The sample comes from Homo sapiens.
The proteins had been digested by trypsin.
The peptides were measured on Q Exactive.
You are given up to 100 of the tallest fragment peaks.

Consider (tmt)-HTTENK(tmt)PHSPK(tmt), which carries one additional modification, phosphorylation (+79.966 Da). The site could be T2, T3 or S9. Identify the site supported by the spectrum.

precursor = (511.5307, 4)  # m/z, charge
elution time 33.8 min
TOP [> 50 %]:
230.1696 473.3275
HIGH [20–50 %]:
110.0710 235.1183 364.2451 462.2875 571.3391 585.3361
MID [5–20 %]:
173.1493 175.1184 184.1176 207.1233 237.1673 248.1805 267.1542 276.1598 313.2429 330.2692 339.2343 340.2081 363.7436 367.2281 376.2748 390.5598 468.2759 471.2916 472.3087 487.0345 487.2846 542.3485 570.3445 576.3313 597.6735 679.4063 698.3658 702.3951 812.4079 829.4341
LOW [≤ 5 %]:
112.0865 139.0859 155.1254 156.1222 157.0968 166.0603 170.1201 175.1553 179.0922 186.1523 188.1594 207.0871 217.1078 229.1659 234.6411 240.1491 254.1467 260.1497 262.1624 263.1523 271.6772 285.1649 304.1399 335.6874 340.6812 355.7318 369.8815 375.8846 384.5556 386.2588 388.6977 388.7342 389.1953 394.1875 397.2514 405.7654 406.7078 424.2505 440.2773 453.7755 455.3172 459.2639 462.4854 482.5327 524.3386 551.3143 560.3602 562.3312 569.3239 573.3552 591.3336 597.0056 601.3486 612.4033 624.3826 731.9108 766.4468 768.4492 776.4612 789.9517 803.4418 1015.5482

b6 3+ at 390.5598, b6 2+ at 585.3361 and b5 at 812.4079 will fit S9 but will not fit T3. S9, not T2, is consistent with b6 3+ at 390.5598, b6 2+ at 585.3361 and b5 at 812.4079. The location is S9: (tmt)-HTTENK(tmt)PHS(ph)PK(tmt).

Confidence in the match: confident
Peak identities:
- 230.17: whole tag
- 473.33: y2
- 585.34: b6 2+
- 110.07: immonium H
- 542.35: y3-H3PO4
- 376.27: y1
- 367.23: b1
- 487.28: precursor-H3PO4 4+ 13C
- 390.56: b6 3+
- 487.03: precursor-H3PO4 4+
- 679.41: y4-H3PO4
- 812.41: b5
- 339.23: a1
- 576.33: b6-H2O 2+
- 340.21: y4-H3PO4 2+
- 698.37: b4
- 184.12: b1 2+
- 468.28: b2
- 276.16: b3-H2O 2+
- 237.17: y2 2+
- 702.40: b8 2+
- 601.35: ENK(tmt) internal
- 285.16: b3 2+
- 776.46: y5-H3PO4
- 340.68: b4-H2O 2+
- 389.20: y4 2+
- 388.73: y5-H3PO4 2+
- 569.32: b3
- 455.32: y2-H2O
- 271.68: y3-H3PO4 2+
- 624.38: y7-H3PO4 2+
- 406.71: b5 2+
- 234.64: b2 2+
- 789.95: y10-H3PO4 2+
- 440.28: a2
- 551.31: b3-H2O